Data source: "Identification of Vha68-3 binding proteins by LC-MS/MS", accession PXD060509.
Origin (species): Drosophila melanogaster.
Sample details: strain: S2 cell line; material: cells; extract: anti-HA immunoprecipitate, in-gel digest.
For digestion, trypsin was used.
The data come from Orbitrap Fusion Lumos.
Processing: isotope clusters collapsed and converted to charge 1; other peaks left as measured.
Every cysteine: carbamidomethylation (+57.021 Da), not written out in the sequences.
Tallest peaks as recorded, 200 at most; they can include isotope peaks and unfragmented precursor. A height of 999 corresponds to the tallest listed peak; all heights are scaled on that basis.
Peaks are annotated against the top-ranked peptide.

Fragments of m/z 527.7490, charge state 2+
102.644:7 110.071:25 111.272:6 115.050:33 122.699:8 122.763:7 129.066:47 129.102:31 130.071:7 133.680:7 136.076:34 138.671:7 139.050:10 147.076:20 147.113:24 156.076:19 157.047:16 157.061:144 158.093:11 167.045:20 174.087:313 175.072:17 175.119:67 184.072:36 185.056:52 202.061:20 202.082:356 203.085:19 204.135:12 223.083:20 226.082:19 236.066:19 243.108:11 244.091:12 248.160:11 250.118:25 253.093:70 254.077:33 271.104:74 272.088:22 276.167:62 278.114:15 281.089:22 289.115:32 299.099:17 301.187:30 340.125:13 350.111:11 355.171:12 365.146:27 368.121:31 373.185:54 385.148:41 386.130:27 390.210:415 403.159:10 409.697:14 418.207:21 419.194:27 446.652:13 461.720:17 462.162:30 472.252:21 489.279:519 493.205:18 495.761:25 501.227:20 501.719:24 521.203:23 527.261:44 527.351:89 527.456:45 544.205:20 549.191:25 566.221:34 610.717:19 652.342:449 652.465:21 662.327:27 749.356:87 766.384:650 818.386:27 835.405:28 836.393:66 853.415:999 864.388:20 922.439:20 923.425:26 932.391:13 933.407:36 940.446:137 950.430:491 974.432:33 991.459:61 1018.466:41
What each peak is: y1 (175.119), y2 (276.167), y3 (390.210), y4 (489.279), y5 (652.342), y6 (766.384), y7 (853.415), y8 (940.446), b2 (202.082), b3 (289.115), b4 (403.159), b5 (566.221), y1-NH3 (158.093), y3-NH3 (373.185), y4-NH3 (472.252), y6-NH3 (749.356), y7-H2O (835.405), y7-NH3 (836.393), y7-H2O^2+ (418.207), y8-H2O (922.439), y8-NH3 (923.425), y8-H2O^2+ (461.720), b2-H2O (184.072), b2-NH3 (185.056), b3-H2O (271.104), b3-NH3 (272.088), b4-H2O (385.148), b4-NH3 (386.130), b5-NH3 (549.191), a2 (174.087), internal SS-CO (147.076), internal SS-H2O (157.061), internal SS (175.072), internal NY-CO (250.118), internal NY (278.114), internal SNY (365.146), imm(Y) (136.076), b2 isotope (203.085)
Proposed sequence: NSSNYVNTR (confident)
Modifications: none
Calculated monoisotopic mass: 1053.4839 Da
Mass error: -0.5 ppm
From protein: Ciz1 zinc finger protein, isoform A (Ciz1, Q9VT61)
Position in protein: 24-32
Taxon: Drosophila melanogaster
Measured neutral mass: 1053.483 Da